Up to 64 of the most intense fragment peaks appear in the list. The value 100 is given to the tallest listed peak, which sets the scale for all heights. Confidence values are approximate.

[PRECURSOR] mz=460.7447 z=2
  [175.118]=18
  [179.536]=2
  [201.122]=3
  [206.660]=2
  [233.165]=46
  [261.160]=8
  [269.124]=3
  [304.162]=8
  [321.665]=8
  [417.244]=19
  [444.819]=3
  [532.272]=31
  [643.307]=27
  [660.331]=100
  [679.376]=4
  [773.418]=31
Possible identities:
  FLQDLER, 50%
  FIQDLER, 50%
Mass alone cannot separate the I and L versions.
What each peak is (first sequence): 175.118: y1, 233.165: a2, 261.160: b2, 304.162: y2, 321.665: y5-18^2+, 417.244: y3, 532.272: y4, 643.307: y5-17, 660.331: y5, 773.418: y6

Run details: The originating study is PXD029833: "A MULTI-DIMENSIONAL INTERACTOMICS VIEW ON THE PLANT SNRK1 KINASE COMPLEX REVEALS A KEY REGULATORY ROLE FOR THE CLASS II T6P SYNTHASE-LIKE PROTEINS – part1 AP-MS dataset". Source species: Arabidopsis thaliana. Protease: trypsin.